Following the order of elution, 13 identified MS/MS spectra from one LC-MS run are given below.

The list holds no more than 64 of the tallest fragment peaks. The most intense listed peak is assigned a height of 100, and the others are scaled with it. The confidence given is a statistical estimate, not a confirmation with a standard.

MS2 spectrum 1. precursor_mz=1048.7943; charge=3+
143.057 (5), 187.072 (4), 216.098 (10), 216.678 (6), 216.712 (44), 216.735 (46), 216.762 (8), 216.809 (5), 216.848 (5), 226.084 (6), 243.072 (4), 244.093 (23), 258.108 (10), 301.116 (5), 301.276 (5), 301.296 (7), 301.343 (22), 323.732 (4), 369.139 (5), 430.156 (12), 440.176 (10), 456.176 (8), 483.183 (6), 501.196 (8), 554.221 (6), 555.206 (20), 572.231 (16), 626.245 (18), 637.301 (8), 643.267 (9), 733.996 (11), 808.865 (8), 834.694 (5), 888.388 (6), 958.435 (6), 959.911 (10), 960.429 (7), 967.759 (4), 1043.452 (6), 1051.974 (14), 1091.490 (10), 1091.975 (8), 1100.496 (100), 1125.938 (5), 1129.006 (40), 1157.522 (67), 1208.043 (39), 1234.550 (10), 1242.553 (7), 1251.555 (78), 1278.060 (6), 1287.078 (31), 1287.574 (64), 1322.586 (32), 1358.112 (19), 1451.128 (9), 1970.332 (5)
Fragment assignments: internal EG 187.072 | a2 216.098 | b2-H2O 226.084 | b2 244.093 | internal GEA 258.108 | b3 301.116 | b4 430.156 | b5-H2O 483.183 | b5 501.196 | b6-H2O 554.221 | b6-NH3 555.206 | b6 572.231 | b7-NH3 626.245 | y7 637.301 | b7 643.267 | y17++ 808.865 | y33+++ 967.759 | y23-NH3++ 1043.452 | y23++ 1051.974 | y24-H2O++ 1091.490 | y24-NH3++ 1091.975 | y24++ 1100.496 | y25++ 1129.006 | y26++ 1157.522 | y27++ 1208.043 | y28-H2O++ 1242.553 | y28++ 1251.555 | y29-H2O++ 1278.060 | y29++ 1287.078 | y29++ isotope 1287.574 | y30++ 1322.586 | y31++ 1358.112 | y33++ 1451.128
Matches:
1) NEGEAAASTGGPPSGSSASTTSSSSARDSCATGAK: 90%
Modifications: none
Chemical formula: C120H198N40O57S
Calculated mass: 3143.3545 Da
Stretches of unproven order: N1-E2, P13-A18, S19-D28, S29-K35

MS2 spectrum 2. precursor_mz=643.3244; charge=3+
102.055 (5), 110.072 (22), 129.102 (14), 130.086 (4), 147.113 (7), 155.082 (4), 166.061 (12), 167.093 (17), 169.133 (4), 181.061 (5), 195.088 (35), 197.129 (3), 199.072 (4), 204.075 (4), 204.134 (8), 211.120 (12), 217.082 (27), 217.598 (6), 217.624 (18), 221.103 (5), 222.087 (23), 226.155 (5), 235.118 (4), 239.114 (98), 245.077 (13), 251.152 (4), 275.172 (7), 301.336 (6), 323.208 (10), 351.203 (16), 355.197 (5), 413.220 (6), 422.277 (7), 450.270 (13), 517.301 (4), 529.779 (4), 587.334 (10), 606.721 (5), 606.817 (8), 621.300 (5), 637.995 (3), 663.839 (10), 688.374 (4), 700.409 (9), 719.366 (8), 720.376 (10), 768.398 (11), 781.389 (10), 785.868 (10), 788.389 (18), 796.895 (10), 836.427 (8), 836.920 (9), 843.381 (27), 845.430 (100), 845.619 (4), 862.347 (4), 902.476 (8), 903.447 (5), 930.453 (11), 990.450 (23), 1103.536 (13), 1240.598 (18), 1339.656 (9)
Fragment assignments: imm E 102.055 | imm H 110.072 | y1-H2O 129.102 | y1-NH3 130.086 | y1 147.113 | internal PG 155.082 | y3++ 167.093 | internal PV-CO 169.133 | internal PV 197.129 | y2 204.134 | a2 211.120 | internal DE-CO 217.082 | b2-H2O 221.103 | internal HP 235.118 | b2 239.114 | internal DE 245.077 | internal HL 251.152 | internal PGPV 351.203 | b8++ 413.220 | internal PGPVV 450.270 | internal PGPVVH 587.334 | b7 688.374 | y14++ 768.398 | y7 788.389 | y15++ 796.895 | y16-H2O++ 836.427 | y16-NH3++ 836.920 | y16++ 845.430 | y9 990.450 | y10 1103.536 | y11 1240.598 | y12 1339.656
Matches:
1) THPGPVVHLSDSPRDEGK: 99%
Modifications: none
Chemical formula: C82H130N26O28
Calculated mass: 1926.9548 Da
Stretches of unproven order: T1-H2, P5-V6, S10-D11, S12-D15

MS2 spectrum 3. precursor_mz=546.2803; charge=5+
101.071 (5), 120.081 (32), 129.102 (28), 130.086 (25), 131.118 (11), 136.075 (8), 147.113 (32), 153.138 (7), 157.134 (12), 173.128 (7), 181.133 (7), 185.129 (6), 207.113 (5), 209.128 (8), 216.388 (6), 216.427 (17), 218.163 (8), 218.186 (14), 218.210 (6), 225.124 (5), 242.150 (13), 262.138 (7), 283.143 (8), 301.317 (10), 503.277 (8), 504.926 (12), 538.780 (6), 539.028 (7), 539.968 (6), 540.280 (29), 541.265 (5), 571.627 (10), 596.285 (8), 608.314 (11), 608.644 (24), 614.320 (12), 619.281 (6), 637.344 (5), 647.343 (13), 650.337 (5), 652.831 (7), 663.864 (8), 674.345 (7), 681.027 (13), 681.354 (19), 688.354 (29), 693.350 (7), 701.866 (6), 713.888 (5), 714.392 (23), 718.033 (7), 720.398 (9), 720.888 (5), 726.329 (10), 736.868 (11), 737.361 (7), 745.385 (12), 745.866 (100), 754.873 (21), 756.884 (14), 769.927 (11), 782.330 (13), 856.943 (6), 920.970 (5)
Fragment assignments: imm Q 101.071 | y1-H2O 129.102 | y1-NH3 130.086 | y1 147.113 | y5+++ 207.113 | b2-NH3 225.124 | b2 242.150 | y2 262.138 | y14+++ 504.926 | b5-H2O 541.265 | y16+++ 571.627 | y17+++ 614.320 | y18+++ 647.343 | y19+++ 681.027 | y13++ 688.354 | y14++ 756.884 | y16++ 856.943 | y17++ 920.970
Matches:
1) LQESTQTVQSLHGSTRALGNSNRDK: 90%
Modifications: none
Chemical formula: C110H187N39O42
Calculated mass: 2726.3696 Da
Stretches of unproven order: L1-Q2, E3-Q6, S10-L11, G13-N20, S21-R23

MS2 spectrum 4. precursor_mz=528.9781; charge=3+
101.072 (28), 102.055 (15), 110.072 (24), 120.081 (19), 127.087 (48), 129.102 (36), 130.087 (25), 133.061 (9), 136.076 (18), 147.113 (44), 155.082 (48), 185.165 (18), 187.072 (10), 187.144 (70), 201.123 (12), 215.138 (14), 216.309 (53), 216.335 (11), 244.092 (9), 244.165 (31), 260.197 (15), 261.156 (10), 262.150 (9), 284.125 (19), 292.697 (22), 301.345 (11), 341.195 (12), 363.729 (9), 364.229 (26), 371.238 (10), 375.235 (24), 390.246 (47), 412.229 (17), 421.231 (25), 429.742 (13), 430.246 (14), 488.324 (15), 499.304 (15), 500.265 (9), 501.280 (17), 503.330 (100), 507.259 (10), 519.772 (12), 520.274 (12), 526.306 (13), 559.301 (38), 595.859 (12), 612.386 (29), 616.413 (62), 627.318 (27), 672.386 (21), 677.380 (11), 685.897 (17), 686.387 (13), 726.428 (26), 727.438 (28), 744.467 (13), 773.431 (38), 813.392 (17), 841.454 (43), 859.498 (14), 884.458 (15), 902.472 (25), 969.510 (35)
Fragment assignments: imm Q 101.072 | y1-H2O 129.102 | y1-NH3 130.087 | y1 147.113 | a2 187.144 | internal IS 201.123 | b2 215.138 | internal DQ 244.092 | y6-H2O++ 363.729 | y6-NH3++ 364.229 | b3 371.238 | y3 390.246 | b7-H2O++ 412.229 | b7++ 421.231 | y7++ 430.246 | b4 499.304 | y4 503.330 | b5 612.386 | y5 616.413 | y11-NH3++ 677.380 | y11++ 685.897 | b6 726.428 | y6-NH3 727.438 | y6 744.467 | b7 841.454 | y7 859.498 | b8 969.510
Matches:
1) TIRQLNDQLISRK: 99%
Modifications: none
Chemical formula: C67H121N23O21
Calculated mass: 1583.9107 Da
Stretches of unproven order: T1-I2, S11-R12

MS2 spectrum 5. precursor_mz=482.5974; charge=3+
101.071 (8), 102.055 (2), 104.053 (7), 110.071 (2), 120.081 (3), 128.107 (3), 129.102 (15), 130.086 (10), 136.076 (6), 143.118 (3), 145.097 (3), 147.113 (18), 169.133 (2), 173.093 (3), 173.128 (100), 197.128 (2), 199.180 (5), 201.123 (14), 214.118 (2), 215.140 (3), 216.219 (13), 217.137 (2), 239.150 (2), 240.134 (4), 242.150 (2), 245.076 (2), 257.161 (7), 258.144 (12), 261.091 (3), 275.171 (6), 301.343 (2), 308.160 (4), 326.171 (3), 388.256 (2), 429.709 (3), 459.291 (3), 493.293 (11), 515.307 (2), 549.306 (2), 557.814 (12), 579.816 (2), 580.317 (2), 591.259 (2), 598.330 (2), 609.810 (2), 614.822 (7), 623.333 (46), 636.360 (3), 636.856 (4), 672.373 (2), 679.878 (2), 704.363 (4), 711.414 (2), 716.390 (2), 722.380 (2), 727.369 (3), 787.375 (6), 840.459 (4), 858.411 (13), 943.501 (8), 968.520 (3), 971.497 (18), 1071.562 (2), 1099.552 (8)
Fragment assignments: imm Q 101.071 | imm E 102.055 | imm M 104.053 | y1-H2O 129.102 | y1-NH3 130.086 | y1 147.113 | a2 173.128 | b2 201.123 | internal LQ 242.150 | y2-H2O 257.161 | y2-NH3 258.144 | internal ME 261.091 | y2 275.171 | y3 388.256 | y4 459.291 | y9++ 493.293 | y10-NH3++ 549.306 | y10++ 557.814 | y11-NH3++ 614.822 | y11++ 623.333 | y12++ 679.878 | y7 716.390
Matches:
1) SLMELRGAEALQK: 99%
Modifications: none
Chemical formula: C61H108N18O20S
Calculated mass: 1444.7708 Da
Stretches of unproven order: L5-R6, G7-E9

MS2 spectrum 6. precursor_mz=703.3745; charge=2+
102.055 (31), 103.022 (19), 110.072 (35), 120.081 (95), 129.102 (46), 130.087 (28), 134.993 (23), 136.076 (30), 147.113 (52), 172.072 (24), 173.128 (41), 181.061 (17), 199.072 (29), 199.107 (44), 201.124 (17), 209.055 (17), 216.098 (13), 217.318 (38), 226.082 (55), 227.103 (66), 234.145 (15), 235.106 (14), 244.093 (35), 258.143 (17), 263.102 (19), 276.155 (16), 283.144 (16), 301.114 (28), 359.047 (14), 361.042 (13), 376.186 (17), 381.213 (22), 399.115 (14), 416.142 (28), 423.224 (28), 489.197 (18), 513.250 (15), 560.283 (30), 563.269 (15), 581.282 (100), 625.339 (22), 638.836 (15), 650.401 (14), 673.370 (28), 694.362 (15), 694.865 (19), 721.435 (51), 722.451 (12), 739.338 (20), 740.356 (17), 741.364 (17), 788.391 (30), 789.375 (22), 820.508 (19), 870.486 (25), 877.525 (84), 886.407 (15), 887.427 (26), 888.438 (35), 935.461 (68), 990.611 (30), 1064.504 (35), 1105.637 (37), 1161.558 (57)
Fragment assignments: imm E 102.055 | imm F 120.081 | y1-H2O 129.102 | y1-NH3 130.087 | y1 147.113 | b2 172.072 | y2 234.145 | b3 301.114 | b4-NH3 399.115 | b4 416.142 | y5 650.401 | parent-NH3++ 694.865 | y6 721.435 | y7 820.508 | y8 877.525 | y9 990.611 | y10 1105.637
Matches:
1) NGEDLGVAFRISK: 99%
Modifications: none
Chemical formula: C61H100N18O20
Calculated mass: 1404.7361 Da
Stretches of unproven order: N1-G2, F9-I11

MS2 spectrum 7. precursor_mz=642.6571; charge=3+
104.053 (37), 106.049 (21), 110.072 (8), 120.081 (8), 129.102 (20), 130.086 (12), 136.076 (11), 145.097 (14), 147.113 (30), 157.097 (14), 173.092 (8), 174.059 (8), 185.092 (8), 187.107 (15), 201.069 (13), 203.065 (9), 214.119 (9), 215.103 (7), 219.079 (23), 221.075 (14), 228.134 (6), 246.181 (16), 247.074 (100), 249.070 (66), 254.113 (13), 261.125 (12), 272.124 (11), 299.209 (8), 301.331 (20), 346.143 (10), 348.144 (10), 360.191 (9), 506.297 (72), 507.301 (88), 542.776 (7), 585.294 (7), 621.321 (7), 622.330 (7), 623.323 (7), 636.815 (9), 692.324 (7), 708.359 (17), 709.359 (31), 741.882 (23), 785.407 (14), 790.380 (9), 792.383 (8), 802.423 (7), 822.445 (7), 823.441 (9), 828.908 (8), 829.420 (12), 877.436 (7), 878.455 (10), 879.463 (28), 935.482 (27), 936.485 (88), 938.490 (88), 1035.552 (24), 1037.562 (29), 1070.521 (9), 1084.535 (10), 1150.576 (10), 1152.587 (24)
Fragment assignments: imm F 120.081 | y1-H2O 129.102 | y1-NH3 130.086 | a2 145.097 | y1 147.113 | b2 173.092 | y9++ 542.776 | y16+++ 585.294 | y11++ 636.815 | y13++ 741.882 | y14++ 785.407 | y15++ 828.908 | y16++ 877.436 | y9 1084.535
Matches:
1) TAPSSPLTSPSDTRSFFK: 90%
Modifications: none
Chemical formula: C85H132N22O29
Calculated mass: 1924.9531 Da
Stretches of unproven order: T1-A2, P6-L7, T8-S9, P10-F17

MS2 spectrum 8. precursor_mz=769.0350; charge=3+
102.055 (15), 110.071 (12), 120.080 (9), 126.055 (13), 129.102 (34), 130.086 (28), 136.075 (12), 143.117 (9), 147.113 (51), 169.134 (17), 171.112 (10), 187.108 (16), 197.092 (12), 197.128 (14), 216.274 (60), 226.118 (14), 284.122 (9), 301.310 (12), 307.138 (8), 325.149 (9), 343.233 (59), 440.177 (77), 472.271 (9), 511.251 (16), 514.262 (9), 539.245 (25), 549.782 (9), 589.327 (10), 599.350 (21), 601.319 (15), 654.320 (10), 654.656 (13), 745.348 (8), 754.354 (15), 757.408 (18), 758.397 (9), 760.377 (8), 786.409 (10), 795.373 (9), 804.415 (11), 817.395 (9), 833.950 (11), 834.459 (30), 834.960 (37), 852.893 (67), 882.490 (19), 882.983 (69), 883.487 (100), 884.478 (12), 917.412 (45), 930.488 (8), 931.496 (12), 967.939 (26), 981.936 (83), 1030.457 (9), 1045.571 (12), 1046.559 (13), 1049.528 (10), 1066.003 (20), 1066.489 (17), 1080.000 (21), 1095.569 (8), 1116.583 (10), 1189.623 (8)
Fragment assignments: imm E 102.055 | imm F 120.080 | y1-H2O 129.102 | y1-NH3 130.086 | imm Y 136.075 | y1 147.113 | y3 343.233 | y4 472.271 | y5 601.319 | b11-H2O++ 654.320 | b13++ 795.373 | y7 817.395 | b14++ 852.893 | b15++ 917.412 | b16++ 981.936 | b17++ 1030.457 | b18++ 1080.000
Matches:
1) TNERRGFCFITYTDEEPVK: 90%
Modifications: none
Chemical formula: C101H153N27O33S
Calculated mass: 2304.0845 Da
Stretches of unproven order: T1-Y12

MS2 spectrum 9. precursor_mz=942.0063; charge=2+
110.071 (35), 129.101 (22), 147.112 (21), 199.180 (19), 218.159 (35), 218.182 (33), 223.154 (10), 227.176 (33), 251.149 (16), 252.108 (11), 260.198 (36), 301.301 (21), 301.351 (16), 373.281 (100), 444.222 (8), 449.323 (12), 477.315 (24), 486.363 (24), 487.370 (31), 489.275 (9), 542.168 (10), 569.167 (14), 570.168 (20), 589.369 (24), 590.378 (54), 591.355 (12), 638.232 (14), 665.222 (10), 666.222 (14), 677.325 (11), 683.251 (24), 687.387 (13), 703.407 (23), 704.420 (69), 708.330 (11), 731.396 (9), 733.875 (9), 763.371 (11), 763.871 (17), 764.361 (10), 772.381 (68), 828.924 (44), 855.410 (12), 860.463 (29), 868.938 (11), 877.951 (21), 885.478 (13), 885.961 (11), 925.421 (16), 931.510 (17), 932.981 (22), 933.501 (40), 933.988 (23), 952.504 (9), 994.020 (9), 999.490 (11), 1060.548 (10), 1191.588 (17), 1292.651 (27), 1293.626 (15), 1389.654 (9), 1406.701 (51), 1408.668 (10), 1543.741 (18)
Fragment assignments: imm H 110.071 | y1-H2O 129.101 | y1 147.112 | a2 199.180 | b2 227.176 | a4 449.323 | b4 477.315 | y4 489.275 | b5 591.355 | y6 731.396 | y13-H2O++ 763.371 | y13-NH3++ 763.871 | y13++ 772.381 | y14++ 828.924 | b15++ 868.938 | y15++ 885.478 | y8 931.510 | parent-H2O++ 932.981 | parent-NH3++ 933.501 | b8 952.504 | y9 1060.548 | y10 1191.588 | y11 1292.651 | y12-NH3 1389.654 | y12 1406.701 | y13 1543.741
Matches:
1) IILHNTMESLLERGEK: 99%
Modifications: none
Chemical formula: C81H139N23O26S
Calculated mass: 1881.9982 Da
Stretches of unproven order: S9-L10, L11-E12, R13-E15

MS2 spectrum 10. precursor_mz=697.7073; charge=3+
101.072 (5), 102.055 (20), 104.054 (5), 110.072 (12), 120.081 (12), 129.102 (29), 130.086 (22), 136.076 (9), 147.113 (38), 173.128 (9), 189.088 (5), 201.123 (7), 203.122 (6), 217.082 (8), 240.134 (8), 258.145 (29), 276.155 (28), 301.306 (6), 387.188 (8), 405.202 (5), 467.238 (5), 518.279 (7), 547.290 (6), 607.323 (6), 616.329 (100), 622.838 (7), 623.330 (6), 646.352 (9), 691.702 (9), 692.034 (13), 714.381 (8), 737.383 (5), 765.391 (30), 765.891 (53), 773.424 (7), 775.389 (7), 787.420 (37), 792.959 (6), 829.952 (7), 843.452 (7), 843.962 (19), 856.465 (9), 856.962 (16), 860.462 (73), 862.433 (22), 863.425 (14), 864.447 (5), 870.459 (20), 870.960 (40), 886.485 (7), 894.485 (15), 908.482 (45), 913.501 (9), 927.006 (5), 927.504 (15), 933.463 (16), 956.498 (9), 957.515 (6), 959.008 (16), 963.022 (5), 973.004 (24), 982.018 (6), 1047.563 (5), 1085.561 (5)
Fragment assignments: imm E 102.055 | y1-H2O 129.102 | y1-NH3 130.086 | imm Y 136.076 | y1 147.113 | internal LS-CO 173.128 | internal SE-CO 189.088 | internal LS 201.123 | internal SE 217.082 | y2-H2O 258.145 | y2 276.155 | y3-H2O 387.188 | y3 405.202 | y4 518.279 | y10-H2O++ 607.323 | y10++ 616.329 | b11++ 622.838 | parent-H2O+++ 691.702 | parent-NH3+++ 692.034 | b13-NH3++ 714.381 | b14++ 787.420 | b15++ 843.962 | b8 860.462 | b16++ 908.482 | y17-H2O++ 959.008 | b17++ 973.004
Matches:
1) RYAIIGADLRDLSELEEK: 90%
Modifications: none
Chemical formula: C91H151N25O31
Calculated mass: 2090.1008 Da
Stretches of unproven order: R1-D8, L9-D11, L12-E14

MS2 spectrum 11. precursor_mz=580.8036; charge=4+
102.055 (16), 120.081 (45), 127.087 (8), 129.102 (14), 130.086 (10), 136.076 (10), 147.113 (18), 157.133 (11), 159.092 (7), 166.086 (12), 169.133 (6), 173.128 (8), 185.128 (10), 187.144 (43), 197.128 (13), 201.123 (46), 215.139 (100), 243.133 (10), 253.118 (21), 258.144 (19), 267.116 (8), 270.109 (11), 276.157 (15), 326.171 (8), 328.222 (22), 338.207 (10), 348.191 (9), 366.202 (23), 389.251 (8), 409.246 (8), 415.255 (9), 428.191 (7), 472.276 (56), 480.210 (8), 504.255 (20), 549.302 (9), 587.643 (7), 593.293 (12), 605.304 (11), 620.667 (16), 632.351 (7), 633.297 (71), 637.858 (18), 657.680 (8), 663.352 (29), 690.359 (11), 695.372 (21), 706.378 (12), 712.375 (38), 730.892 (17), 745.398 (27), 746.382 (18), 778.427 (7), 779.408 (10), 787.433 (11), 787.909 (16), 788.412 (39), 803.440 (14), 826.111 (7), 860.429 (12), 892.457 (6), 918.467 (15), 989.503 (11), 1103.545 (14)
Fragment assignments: imm E 102.055 | imm F 120.081 | y1-H2O 129.102 | y1-NH3 130.086 | y1 147.113 | y2-H2O 258.144 | y2 276.157 | internal LDP 326.171 | y4 472.276 | b4 504.255 | a5 605.304 | b5 633.297 | y11++ 637.858 | y12++ 695.372 | y13++ 730.892 | b6 746.382 | y14++ 787.909 | b7 860.429
Matches:
1) ARFEELNADLFRGTLDPVEK: 90%
Modifications: none
Chemical formula: C103H162N28O33
Calculated mass: 2319.1859 Da
Stretches of unproven order: A1-E4, L10-D16, P17-V18

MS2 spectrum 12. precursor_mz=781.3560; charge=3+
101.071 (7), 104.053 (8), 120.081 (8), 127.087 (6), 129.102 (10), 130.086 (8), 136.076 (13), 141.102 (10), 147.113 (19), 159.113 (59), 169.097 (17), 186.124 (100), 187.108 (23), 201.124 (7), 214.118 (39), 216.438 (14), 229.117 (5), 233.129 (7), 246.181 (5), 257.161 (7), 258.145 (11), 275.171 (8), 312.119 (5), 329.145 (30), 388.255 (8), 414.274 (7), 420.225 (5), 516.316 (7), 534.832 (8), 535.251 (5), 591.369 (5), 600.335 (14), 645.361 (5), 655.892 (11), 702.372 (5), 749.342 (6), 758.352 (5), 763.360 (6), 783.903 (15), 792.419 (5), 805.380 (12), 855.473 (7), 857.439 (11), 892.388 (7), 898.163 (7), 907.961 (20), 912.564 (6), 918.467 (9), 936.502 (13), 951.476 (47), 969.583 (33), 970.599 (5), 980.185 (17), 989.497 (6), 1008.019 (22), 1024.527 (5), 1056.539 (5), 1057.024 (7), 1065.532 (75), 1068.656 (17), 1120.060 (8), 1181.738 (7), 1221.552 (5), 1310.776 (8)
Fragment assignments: imm Q 101.071 | y1-H2O 129.102 | y1-NH3 130.086 | imm Y 136.076 | y1 147.113 | y3 420.225 | y4 535.251 | y6 763.360 | b6 805.380 | b7 918.467 | b8 989.497 | b10 1221.552
Matches:
1) DYRQLELACETQEEVDSWK: 90%
Modifications: none
Chemical formula: C100H152N26O37S
Calculated mass: 2341.0532 Da
Stretches of unproven order: D1-E6, C9-E10, T11-E13, E14-V15, S17-W18

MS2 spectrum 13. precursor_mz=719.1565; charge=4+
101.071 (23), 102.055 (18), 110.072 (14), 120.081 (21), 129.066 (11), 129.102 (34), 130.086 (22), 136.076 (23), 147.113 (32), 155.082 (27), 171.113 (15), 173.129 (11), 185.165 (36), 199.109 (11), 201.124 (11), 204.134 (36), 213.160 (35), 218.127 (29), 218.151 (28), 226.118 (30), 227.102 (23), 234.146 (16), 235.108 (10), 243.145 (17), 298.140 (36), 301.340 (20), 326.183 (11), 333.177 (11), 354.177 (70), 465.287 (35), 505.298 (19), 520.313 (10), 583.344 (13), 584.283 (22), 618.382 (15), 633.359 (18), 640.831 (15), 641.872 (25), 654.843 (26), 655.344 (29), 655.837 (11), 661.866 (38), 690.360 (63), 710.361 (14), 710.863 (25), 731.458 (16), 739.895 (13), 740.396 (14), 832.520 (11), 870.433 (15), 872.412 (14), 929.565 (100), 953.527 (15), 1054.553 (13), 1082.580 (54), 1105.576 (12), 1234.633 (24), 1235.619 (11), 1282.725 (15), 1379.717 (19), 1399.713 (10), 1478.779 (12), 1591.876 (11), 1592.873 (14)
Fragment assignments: imm Q 101.071 | imm E 102.055 | internal GA 129.066 | y1-H2O 129.102 | y1-NH3 130.086 | y1 147.113 | internal PG 155.082 | internal AV 171.113 | a2 185.165 | internal PT 199.109 | y4-NH3++ 201.124 | b2 213.160 | internal QP 226.118 | internal EP 227.102 | y2 234.146 | internal PEA 298.140 | internal PGAQ 354.177 | y9++ 465.287 | y5 505.298 | y10-H2O++ 520.313 | internal PTLISA 583.344 | y6 618.382 | y13-NH3++ 633.359 | y13++ 641.872 | b11++ 654.843 | b11++ isotope 655.344 | b12++ 690.360 | y7 731.458 | b13++ 739.895 | b13++ isotope 740.396 | y8 832.520 | y9 929.565 | b9 1082.580 | y13 1282.725 | b12 1379.717 | b13 1478.779 | b14 1591.876 | b14 isotope 1592.873
Matches:
1) VLVQVREEEPEAVLPGAQPTLISAISK: 99%
Modifications: none
Chemical formula: C128H217N33O41
Calculated mass: 2872.5910 Da
Stretches of unproven order: V1-L2, V3-E9, P10-E11, P15-Q18, S23-I25

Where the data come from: The sample analysed here came from Mus musculus. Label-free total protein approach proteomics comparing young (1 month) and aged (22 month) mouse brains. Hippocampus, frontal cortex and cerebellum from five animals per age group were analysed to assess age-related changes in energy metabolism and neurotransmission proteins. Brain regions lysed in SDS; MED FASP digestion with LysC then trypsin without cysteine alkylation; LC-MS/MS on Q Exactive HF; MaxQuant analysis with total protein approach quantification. Recorded for this sample: strain: C57BL/10J; extract: SDS lysate, MED FASP LysC and trypsin digest. Peptides were generated by digestion with trypsin. Acquisition: HCD on Q Exactive HF.